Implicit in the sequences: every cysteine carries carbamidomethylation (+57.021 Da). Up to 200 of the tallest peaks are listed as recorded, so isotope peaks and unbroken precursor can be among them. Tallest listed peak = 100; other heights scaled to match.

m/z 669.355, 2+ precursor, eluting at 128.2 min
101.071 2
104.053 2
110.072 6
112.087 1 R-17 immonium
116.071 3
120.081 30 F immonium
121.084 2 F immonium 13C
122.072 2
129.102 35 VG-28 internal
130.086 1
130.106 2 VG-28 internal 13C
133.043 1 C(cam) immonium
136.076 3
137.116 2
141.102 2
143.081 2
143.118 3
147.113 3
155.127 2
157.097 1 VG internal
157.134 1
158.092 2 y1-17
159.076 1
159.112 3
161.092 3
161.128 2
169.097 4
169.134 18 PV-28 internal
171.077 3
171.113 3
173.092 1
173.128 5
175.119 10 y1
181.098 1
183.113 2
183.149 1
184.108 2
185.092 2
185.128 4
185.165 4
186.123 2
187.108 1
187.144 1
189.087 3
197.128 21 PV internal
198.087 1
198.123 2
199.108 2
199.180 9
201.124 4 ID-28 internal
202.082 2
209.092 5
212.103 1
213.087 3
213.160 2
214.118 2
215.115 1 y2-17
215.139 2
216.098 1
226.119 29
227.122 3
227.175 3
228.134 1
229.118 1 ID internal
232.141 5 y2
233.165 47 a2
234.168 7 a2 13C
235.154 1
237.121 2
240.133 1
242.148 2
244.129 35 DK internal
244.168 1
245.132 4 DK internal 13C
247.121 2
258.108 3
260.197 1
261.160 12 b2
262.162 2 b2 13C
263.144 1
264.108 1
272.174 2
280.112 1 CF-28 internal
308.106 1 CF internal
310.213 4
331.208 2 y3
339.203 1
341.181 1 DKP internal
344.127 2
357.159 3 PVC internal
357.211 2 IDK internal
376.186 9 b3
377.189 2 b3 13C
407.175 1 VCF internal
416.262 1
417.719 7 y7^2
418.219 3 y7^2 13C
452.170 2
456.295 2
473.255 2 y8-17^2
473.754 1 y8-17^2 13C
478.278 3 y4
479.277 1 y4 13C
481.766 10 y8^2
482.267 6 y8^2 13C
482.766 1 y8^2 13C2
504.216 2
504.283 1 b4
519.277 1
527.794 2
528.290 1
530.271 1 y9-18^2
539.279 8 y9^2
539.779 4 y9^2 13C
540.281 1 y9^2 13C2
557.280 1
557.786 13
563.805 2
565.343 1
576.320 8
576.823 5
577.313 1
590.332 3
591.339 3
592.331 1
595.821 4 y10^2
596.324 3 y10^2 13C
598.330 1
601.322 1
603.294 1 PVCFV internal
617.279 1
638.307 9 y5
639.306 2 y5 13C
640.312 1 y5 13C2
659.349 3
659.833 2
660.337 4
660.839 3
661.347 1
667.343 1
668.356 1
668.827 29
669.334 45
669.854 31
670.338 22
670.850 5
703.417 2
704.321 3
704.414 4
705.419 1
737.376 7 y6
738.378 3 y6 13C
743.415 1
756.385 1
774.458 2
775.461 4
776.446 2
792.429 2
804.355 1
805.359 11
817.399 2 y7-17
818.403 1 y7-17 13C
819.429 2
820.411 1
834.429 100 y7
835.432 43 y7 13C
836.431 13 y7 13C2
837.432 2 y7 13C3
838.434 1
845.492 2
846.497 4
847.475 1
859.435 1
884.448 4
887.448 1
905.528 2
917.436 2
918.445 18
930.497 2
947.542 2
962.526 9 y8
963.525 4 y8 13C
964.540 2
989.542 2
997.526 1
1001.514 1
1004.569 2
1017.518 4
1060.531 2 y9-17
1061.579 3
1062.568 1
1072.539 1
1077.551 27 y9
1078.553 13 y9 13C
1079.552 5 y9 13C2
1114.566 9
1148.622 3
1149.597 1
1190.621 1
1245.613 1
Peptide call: FIDKPVCFVGR, 0.99
Modified residues: only the fixed ones; Chemical formula: C62H96N16O15S; Theoretical neutral mass: 1336.6962 Da; Source protein: Replication protein A 14 kDa subunit (RPA3, P35244); Protein positions: 20-30; Precursor neutral mass: 1336.695 Da; Residues whose order the peaks leave open: none

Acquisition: Taxonomy: Homo sapiens. Sample conditions: material: formalin-fixed paraffin-embedded tumor tissue; clinical group: diffuse large B-cell lymphoma; mixed: patient tumor and super-SILAC cell line standard; extract: tryptic peptides, strong anion exchange fractionation. The spectra were recorded with HCD fragmentation.